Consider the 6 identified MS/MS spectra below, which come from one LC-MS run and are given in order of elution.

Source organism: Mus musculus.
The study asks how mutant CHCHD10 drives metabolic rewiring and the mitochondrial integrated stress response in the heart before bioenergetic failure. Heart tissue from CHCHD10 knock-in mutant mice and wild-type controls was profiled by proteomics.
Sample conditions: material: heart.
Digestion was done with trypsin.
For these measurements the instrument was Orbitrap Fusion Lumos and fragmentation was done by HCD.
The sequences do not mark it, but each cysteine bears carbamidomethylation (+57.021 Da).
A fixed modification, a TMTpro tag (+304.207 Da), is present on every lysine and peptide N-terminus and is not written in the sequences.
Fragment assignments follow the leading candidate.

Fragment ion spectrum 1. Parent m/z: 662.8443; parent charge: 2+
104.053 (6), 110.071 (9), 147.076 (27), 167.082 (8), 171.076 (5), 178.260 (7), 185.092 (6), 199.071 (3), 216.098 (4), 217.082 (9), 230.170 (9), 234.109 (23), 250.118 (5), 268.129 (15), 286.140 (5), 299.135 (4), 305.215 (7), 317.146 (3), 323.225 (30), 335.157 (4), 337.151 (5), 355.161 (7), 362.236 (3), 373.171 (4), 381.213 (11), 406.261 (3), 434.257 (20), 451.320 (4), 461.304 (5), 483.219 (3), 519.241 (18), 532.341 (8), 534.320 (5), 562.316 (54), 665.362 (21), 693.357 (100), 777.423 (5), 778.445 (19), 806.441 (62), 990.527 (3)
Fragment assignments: 147.076 (y_1); 234.109 (y_2); 335.157 (y_3); 519.241 (y_5); 434.257 (b_1); 562.316 (b_2); 693.357 (b_3); 806.441 (b_4); 990.527 (b_6); 216.098 (y_2-H2O); 217.082 (y_2-NH3); 317.146 (y_3-H2O); 406.261 (a_1); 534.320 (a_2); 665.362 (a_3); 778.445 (a_4); 167.082 (internal PS-H2O); 185.092 (internal PS); 268.129 (internal PST-H2O); 286.140 (internal PST); 373.171 (internal PSTS); 104.053 (imm(M)); 305.215 (tag ion)
Peptide candidates:
1) EQMLPSTSQ (99%)
Molecular formula: C49[13C]7H94N12[15N]2O20S | Calculated mass: 1323.6665 Da | Protein match: Acylglycerol kinase, mitochondrial (Agk, Q9ESW4) | Observed mass: 1323.674 Da

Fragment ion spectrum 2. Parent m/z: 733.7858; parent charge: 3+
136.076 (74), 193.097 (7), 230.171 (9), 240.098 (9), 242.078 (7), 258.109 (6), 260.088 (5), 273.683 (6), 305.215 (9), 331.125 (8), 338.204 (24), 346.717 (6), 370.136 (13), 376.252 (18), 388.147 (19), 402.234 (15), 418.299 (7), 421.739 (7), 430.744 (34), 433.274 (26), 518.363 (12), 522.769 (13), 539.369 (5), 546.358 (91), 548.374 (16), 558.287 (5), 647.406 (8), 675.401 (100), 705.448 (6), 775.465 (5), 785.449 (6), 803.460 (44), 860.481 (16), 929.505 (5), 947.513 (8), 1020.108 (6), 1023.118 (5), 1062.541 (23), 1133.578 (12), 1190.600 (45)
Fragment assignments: 548.374 (y_2); 539.369 (y_4++); 418.299 (b_1); 705.448 (b_4); 305.215 (tag ion)
Peptide candidates:
1) LSVTVTGCPKPK (90%)
Molecular formula: C80[13C]21H174N18[15N]6O26S | Calculated mass: 2198.3278 Da | Protein match: Titin (Ttn, A2ASS6) | Observed mass: 2198.336 Da

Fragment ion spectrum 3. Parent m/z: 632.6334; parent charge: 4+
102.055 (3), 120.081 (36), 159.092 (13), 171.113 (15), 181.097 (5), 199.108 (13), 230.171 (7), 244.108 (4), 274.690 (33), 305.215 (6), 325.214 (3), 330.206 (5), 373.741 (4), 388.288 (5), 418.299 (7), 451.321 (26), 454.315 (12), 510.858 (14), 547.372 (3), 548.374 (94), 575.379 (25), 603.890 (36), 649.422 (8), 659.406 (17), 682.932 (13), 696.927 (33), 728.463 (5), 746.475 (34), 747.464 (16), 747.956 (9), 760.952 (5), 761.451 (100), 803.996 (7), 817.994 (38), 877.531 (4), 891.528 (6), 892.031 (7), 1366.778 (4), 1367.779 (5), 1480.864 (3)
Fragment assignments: 451.321 (y_1); 548.374 (y_2); 274.690 (y_2++); 649.422 (y_3); 325.214 (y_3++); 746.475 (y_4); 373.741 (y_4++); 418.299 (b_1); 454.315 (b_3++); 510.858 (b_4++); 575.379 (b_5++); 603.890 (b_6++); 696.927 (b_7++); 761.451 (b_8++); 817.994 (b_9++); 891.528 (b_10++); 728.463 (y_4-H2O); 171.113 (internal PT-CO); 181.097 (internal PT-H2O); 199.108 (internal PT); 244.108 (internal GW); 102.055 (imm(E)); 120.081 (imm(F)); 159.092 (imm(W)); 305.215 (tag ion); 892.031 (b_10++ 13C)
Peptide candidates:
1) IGKLEGWELFPTPK (99%)
Molecular formula: C102[13C]21H194N20[15N]6O29 | Calculated mass: 2526.5032 Da | Protein match: NADH dehydrogenase [ubiquinone] 1 alpha subcomplex subunit 11 (Ndufa11, Q9D8B4) | Observed mass: 2526.504 Da

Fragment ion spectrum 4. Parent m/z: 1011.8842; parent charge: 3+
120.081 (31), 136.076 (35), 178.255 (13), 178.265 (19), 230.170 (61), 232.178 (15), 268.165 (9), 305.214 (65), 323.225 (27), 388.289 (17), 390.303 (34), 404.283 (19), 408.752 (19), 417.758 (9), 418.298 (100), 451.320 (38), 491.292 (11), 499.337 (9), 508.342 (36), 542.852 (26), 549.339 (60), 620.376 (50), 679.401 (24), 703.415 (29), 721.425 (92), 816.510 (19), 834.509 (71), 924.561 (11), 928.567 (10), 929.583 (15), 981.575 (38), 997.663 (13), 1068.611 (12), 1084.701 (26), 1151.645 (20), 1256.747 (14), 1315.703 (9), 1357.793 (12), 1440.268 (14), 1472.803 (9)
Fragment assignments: 451.320 (y_1); 508.342 (y_2); 997.663 (y_4); 499.337 (y_4++); 1084.701 (y_5); 542.852 (y_5++); 1256.747 (y_7); 1357.793 (y_8); 679.401 (y_8++); 418.298 (b_1); 549.339 (b_2); 620.376 (b_3); 721.425 (b_4); 834.509 (b_5); 981.575 (b_6); 1068.611 (b_7); 703.415 (b_4-H2O); 1151.645 (b_8-H2O); 390.303 (a_1); 120.081 (imm(F)); 136.076 (imm(Y)); 305.214 (tag ion)
Peptide candidates:
1) LMATLFSTYASADTGDSGKGK (99%)
Molecular formula: C115[13C]21H220N26[15N]6O42S | Calculated mass: 3032.6310 Da | Protein match: Myosin-6 (Myh6, Q02566) | Observed mass: 3032.631 Da

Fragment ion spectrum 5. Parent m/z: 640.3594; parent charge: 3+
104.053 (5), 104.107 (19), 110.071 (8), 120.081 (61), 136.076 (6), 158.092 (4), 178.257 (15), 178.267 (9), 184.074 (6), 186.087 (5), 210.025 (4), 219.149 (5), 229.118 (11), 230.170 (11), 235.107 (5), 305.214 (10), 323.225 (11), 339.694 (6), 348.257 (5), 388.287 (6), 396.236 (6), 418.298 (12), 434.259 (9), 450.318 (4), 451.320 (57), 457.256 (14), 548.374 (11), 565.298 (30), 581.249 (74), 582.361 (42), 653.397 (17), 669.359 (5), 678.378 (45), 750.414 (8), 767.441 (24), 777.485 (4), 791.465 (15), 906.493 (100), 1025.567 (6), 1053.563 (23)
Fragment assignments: 451.320 (y_1); 582.361 (y_2); 653.397 (y_3); 767.441 (y_4); 434.259 (b_1); 565.298 (b_2); 678.378 (b_3); 791.465 (b_4); 906.493 (b_5); 1053.563 (b_6); 750.414 (y_4-NH3); 1025.567 (a_6); 158.092 (internal NA-CO); 186.087 (internal NA); 229.118 (internal LD); 104.053 (imm(M)); 120.081 (imm(F)); 305.214 (tag ion)
Peptide candidates:
1) EMLLDFVNAMK (99%)
Molecular formula: C74[13C]14H145N15[15N]4O23S2 | Calculated mass: 1918.0553 Da | Protein match: Leiomodin-3 (Lmod3, E9QA62) | Observed mass: 1918.056 Da

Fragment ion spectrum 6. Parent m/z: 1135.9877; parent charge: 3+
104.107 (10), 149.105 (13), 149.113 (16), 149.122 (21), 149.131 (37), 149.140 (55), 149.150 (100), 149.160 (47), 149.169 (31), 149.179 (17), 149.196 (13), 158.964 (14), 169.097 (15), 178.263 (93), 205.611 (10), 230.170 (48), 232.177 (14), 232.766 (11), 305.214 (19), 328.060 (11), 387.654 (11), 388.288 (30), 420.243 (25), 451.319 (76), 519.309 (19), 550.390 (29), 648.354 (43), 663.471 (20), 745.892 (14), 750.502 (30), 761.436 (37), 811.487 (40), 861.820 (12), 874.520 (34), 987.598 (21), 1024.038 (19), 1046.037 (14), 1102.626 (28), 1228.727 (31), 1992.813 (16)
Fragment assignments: 451.319 (y_1); 550.390 (y_2); 663.471 (y_3); 750.502 (y_4); 1228.727 (y_8); 420.243 (b_1); 519.309 (b_2); 648.354 (b_3); 761.436 (b_4); 874.520 (b_5); 987.598 (b_6); 1102.626 (b_7); 811.487 (b_9++); 305.214 (tag ion)
Peptide candidates:
1) DVEILLDSKPVSSWPAYFSIVK (99%)
Molecular formula: C142[13C]21H256N28[15N]6O43 | Calculated mass: 3404.9417 Da | Protein match: Laminin subunit alpha-4 (Lama4, P97927) | Observed mass: 3404.941 Da